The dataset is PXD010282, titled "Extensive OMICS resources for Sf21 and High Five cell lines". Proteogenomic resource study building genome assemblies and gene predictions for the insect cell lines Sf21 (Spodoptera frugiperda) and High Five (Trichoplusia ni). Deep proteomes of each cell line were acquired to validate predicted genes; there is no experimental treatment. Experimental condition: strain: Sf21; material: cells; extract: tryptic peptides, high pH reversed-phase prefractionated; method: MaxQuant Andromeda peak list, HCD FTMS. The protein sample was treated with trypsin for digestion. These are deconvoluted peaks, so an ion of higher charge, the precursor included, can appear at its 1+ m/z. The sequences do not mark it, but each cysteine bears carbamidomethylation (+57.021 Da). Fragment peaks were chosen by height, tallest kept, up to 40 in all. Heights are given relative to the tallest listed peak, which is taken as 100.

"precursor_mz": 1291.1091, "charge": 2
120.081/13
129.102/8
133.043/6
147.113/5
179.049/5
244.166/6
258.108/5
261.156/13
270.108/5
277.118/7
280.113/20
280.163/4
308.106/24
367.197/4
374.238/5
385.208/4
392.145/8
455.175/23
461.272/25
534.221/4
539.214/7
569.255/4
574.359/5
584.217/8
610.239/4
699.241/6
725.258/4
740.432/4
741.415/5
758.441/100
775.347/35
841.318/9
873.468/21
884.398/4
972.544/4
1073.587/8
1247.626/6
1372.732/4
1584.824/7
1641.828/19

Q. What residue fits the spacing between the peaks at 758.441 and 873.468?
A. The two peaks differ by 115.027; this matches aspartate (D), residue mass 115.027.

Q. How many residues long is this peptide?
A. It contains 24 residues.

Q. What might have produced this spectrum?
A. CFFEDAAVGPDGELTVDPSISLNK - 99%

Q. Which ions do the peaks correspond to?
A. 120.081 = immonium F | 129.102 = y_1-H2O | 133.043 = a_1 | 147.113 = y_1 | 258.108 = DAA internal | 261.156 = y_2 | 270.108 = GPD internal | 277.118 = FE internal | 280.113 = a_2 | 308.106 = b_2 | 374.238 = y_3 | 385.208 = PSIS internal | 392.145 = FED internal | 455.175 = b_3 | 461.272 = y_4 | 539.214 = FFED internal | 574.359 = y_5 | 584.217 = b_4 | 699.241 = b_5 | 740.432 = y_7-H2O | 741.415 = y_7-NH3 | 758.441 = y_7 | 841.318 = b_7 | 873.468 = y_8 | 972.544 = y_9 | 1073.587 = y_10 | 1372.732 = y_13 | 1584.824 = y_15 | 1641.828 = y_16